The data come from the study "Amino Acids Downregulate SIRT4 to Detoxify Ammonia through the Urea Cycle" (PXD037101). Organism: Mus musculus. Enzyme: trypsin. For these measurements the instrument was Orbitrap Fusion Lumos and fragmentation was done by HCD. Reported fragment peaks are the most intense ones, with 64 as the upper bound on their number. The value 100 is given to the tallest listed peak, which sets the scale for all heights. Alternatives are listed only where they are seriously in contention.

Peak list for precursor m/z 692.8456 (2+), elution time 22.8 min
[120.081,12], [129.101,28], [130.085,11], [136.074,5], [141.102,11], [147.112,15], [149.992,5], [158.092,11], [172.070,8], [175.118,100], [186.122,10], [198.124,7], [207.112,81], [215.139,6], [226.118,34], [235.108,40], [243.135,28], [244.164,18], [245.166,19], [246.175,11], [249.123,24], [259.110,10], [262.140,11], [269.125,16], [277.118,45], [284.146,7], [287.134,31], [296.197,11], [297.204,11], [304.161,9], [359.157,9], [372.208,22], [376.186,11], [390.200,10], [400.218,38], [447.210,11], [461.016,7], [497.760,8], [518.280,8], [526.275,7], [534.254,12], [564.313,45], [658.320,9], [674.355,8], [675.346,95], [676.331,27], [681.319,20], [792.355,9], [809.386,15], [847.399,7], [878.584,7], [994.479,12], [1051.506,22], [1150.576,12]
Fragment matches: 120.081: imm(F), 129.101: y1-H2O, 130.085: y1-NH3, 147.112: y1, 207.112: a2, 235.108: b2, 262.140: y2, 359.157: y3-NH3, 376.186: y3, 497.760: y8(2+), 534.254: y5, 681.319: y6, 792.355: y7-NH3, 809.386: y7, 994.479: y8, 1051.506: y9, 1150.576: y10
Sequence: SFVGK(+57.02)QFSANDK
Match confidence: 0.90
Modified residues: carbamidomethylation on K5; Calculated mass: 1383.6783 Da; Intensity explained: 31%; Backbone bonds with an ion: 9 of 11; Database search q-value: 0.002; From protein: Phosphoglucomutase-1 (Pgm1, Q9D0F9); Species: Mus musculus; Precursor neutral mass: 1383.677 Da